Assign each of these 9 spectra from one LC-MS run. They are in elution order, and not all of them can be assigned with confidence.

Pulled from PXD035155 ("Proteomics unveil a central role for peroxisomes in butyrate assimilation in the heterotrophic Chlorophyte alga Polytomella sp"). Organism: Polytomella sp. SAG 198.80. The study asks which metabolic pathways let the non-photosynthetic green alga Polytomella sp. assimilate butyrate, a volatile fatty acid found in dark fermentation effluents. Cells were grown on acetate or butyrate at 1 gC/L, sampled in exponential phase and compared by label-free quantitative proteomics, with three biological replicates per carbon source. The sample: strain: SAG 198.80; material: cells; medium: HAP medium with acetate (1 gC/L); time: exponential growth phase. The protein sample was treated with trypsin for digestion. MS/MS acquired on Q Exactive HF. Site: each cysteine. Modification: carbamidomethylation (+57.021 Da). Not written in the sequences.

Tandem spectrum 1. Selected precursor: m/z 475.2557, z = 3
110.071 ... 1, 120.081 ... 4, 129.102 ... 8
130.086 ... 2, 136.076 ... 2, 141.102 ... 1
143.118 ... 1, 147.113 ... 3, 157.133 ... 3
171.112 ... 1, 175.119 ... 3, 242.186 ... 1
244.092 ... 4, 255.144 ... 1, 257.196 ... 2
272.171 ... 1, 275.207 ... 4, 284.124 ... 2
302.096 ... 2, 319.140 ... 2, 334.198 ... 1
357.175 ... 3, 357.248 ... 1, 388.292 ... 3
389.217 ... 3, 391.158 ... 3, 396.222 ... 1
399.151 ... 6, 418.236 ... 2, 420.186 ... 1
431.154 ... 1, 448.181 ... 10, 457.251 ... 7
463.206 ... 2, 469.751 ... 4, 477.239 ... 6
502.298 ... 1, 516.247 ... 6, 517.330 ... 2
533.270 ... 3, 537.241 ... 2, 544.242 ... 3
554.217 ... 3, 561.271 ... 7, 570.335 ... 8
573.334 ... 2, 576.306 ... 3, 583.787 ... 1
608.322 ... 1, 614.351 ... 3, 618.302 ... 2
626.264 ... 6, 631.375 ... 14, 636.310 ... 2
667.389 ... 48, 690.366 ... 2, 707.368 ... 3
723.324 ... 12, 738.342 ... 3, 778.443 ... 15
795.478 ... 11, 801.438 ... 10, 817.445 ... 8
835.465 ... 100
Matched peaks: 110.071 imm(H), 129.102 y1-H2O+, 130.086 y1-NH3+, 147.113 y1+, 157.133 a2+, 389.217 y4+, 469.751 y9++, 502.298 y5+, 573.334 y6+, 738.342 b7+, 801.438 y8+
Best candidate: ALAETHDIALGNAK
Conf.: strong
Other possibilities: none in contention
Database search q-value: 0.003
Measured neutral mass: 1422.745 Da
Probably co-isolated: GQVHDVVLVGGSTR (3+), giving 175.119 y1+, 477.239 y5+, 537.241 b5+, 576.306 y6+, 636.310 b6+

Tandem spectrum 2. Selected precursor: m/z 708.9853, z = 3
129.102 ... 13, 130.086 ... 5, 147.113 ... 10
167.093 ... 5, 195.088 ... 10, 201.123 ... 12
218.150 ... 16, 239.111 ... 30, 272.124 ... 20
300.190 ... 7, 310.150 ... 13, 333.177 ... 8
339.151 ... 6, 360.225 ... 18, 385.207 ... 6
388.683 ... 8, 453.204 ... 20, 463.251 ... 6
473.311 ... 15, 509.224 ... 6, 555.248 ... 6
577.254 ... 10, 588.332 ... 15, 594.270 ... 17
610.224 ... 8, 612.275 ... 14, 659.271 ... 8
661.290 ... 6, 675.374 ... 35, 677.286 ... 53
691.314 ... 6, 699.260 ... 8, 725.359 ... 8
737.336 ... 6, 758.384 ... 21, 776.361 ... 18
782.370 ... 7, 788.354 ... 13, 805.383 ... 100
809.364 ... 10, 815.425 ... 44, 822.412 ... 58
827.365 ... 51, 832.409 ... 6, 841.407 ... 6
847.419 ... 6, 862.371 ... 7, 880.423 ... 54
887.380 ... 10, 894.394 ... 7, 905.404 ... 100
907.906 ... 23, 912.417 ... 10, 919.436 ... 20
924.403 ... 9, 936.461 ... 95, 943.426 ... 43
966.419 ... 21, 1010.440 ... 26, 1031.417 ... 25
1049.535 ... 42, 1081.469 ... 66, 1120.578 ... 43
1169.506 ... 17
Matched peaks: no ion series assigned
Best candidate: unidentified
Measured neutral mass: 2123.934 Da

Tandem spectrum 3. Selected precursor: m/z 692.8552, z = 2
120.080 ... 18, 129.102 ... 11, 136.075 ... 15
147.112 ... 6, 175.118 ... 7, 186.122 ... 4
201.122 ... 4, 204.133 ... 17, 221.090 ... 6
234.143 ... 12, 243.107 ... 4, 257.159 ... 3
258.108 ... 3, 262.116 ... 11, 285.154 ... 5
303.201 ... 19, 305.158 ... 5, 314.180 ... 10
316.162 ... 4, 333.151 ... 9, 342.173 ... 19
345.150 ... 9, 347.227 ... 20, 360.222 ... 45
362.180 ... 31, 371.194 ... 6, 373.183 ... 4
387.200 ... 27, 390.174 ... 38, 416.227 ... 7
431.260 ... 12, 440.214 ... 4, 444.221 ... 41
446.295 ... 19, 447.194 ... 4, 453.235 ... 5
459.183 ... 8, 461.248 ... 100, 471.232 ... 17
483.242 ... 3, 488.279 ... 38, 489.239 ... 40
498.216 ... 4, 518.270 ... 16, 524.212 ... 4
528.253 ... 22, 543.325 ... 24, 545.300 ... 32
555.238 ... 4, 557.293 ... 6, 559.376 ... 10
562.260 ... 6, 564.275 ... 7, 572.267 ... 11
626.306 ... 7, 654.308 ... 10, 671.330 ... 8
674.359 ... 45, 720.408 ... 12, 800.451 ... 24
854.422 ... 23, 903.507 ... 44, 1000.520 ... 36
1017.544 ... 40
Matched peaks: 120.080 imm(F), 129.102 y1-H2O+, 136.075 imm(Y), 147.112 y1+, 221.090 b2+, 234.143 y2+, 347.227 y3+, 446.295 y4+, 459.183 int. NSQE, 559.376 y5+, 903.507 y8+, 1000.520 y9-NH3+, 1017.544 y9+
Best candidate: YGFNSQEIVLSK
Conf.: very strong
Other possibilities: none in contention
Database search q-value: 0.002
Measured neutral mass: 1383.696 Da

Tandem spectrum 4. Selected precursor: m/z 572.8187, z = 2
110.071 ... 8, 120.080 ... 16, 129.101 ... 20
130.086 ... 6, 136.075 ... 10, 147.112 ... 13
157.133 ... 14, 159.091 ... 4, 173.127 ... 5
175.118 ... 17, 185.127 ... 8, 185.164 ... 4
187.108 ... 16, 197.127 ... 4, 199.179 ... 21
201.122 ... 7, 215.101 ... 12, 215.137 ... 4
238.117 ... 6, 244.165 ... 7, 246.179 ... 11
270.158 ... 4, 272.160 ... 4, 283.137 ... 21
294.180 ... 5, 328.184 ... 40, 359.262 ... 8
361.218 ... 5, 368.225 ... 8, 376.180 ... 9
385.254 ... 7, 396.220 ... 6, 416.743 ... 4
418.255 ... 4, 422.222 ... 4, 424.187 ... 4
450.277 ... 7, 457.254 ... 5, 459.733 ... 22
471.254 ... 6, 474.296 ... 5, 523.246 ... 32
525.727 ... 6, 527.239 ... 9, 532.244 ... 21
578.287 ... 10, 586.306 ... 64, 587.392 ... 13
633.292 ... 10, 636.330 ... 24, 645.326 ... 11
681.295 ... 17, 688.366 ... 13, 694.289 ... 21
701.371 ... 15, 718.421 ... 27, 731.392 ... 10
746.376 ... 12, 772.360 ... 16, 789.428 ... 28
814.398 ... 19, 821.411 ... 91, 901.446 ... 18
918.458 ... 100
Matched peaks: 120.080 imm(F), 129.101 y1-H2O+, 130.086 y1-NH3+, 147.112 y1+, 199.179 a2+, 283.137 int. PGQ, 376.180 y3+, 396.220 int. IPGQ, 459.733 y8++, 523.246 y4+, 636.330 y5+, 746.376 y6-H2O+, 821.411 y7+, 918.458 y8+
Best candidate: LIPGQIFNDK
Conf.: strong
Other possibilities: none in contention
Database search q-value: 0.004
Measured neutral mass: 1143.623 Da

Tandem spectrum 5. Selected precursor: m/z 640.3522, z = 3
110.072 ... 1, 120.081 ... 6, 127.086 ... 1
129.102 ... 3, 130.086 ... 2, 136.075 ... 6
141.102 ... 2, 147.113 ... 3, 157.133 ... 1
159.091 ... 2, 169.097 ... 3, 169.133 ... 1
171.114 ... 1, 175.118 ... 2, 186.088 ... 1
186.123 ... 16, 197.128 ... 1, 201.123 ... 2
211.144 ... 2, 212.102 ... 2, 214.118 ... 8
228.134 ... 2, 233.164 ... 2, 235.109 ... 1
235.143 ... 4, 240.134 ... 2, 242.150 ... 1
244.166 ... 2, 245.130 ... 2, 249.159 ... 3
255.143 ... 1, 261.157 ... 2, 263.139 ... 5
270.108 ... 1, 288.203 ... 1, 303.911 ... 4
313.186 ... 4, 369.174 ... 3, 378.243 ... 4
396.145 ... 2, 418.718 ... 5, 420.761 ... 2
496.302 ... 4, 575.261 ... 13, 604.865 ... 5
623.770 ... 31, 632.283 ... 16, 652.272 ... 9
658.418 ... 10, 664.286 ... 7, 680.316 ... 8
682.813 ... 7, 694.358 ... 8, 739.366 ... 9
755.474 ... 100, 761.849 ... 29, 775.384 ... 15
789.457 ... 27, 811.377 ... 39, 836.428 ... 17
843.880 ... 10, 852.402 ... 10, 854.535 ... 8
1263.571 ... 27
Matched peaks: 136.075 imm(Y), 175.118 y1+, 235.109 b2+, 378.243 y7++, 652.272 b6+, 658.418 y6+, 755.474 y7+, 854.535 y8+
Best candidate: YAVCSALAASAVPSLVLAR
Conf.: moderate
Other possibilities: none in contention
Measured neutral mass: 1918.035 Da

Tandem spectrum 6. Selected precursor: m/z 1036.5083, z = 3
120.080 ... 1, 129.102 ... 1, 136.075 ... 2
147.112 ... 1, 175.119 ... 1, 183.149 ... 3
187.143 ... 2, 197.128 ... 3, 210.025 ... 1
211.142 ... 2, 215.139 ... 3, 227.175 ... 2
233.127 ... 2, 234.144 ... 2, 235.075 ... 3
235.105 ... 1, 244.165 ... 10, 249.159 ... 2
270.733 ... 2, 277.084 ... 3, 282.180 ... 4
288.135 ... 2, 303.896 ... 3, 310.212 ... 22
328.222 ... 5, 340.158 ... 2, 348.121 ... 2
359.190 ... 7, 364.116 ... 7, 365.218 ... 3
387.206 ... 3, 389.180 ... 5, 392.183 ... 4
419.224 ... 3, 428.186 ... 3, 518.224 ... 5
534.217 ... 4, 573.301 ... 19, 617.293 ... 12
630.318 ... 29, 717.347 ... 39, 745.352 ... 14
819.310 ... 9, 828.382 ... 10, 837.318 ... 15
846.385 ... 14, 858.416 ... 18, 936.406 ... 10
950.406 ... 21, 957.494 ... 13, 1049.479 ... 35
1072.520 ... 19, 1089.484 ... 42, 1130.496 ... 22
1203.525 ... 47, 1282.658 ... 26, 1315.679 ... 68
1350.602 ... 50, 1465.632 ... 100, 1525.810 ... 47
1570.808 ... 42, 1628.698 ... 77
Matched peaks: 129.102 y1-H2O+, 136.075 imm(Y), 147.112 y1+, 244.165 y2+, 282.180 int. APL, 348.121 int. M(+15.99)EA, 359.190 y3+, 364.116 int. SM(+15.99)E, 389.180 int. PYQ, 518.224 int. PYQE, 617.293 int. PYQEV, 745.352 int. PYQEVQ, 819.310 b8-H2O+, 837.318 b8+, 950.406 b9+, 1049.479 b10+, 1315.679 y11+, 1525.810 y13+
Best candidate: IGSGEDDYIVVSM(+15.99)EAPLPYQEVQLVDPK
Conf.: strong
Other possibilities: none in contention
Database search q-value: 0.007
Measured neutral mass: 3106.503 Da

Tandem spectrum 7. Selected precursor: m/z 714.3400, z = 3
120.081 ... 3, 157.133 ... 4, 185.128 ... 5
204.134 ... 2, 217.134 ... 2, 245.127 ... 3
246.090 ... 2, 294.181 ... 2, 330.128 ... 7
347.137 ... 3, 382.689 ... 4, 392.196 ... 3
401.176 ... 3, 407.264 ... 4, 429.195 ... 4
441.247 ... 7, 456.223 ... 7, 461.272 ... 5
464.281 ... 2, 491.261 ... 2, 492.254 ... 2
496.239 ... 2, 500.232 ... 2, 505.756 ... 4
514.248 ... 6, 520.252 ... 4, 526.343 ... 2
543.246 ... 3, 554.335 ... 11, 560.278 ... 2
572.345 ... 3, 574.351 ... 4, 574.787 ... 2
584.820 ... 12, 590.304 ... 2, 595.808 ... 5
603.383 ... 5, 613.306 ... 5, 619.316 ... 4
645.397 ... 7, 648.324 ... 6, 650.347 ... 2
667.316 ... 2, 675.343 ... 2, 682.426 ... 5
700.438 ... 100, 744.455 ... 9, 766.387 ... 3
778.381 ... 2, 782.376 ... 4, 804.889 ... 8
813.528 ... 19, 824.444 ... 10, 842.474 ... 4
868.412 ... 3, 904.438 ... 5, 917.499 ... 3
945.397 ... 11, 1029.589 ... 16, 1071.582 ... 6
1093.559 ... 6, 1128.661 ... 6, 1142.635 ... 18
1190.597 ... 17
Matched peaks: no ion series assigned
Best candidate: unknown
Measured neutral mass: 2139.998 Da
Seems to contain ions of: FPFVPGHEVVGEVVAIGASVK (3+), giving 245.127 b2+, 392.196 b3+, 461.272 y5+, 645.397 y7+, 1029.589 y11+, 1128.661 y12+

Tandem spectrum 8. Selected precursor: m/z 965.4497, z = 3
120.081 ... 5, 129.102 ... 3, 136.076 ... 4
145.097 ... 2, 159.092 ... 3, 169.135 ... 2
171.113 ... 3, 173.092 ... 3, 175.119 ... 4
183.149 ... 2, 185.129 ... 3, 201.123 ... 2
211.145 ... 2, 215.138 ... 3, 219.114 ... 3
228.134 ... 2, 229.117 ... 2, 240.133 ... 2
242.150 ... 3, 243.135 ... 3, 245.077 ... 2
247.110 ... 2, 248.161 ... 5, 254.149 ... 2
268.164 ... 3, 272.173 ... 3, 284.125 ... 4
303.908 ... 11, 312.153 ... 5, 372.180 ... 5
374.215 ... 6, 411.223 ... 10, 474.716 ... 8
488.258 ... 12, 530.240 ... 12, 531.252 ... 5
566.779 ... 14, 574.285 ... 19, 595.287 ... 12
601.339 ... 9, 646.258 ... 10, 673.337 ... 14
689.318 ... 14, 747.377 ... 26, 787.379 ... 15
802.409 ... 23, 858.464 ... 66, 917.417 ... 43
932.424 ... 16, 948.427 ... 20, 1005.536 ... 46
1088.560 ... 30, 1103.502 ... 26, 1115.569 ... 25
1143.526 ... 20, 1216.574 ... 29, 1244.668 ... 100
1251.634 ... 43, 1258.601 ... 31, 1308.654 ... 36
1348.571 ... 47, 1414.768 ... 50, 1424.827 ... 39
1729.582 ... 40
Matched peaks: no ion series assigned
Best candidate: unidentified
Measured neutral mass: 2893.327 Da

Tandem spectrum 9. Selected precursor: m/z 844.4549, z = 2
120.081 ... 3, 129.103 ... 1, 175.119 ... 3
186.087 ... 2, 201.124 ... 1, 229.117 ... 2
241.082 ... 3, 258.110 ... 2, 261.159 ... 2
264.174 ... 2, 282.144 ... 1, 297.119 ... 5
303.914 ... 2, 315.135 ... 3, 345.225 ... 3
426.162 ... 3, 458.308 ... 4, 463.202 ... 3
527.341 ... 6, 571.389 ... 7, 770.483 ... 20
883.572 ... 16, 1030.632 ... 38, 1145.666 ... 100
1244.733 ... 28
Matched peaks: 120.081 imm(F), 175.119 y1+, 201.124 a2+, 229.117 b2+, 261.159 int. LF, 282.144 b3-H2O+, 345.225 y3+, 458.308 y4+, 1145.666 y10+
Best candidate: DLAQDQLFLADLAVR
Conf.: weak
Other possibilities: none in contention
Measured neutral mass: 1686.895 Da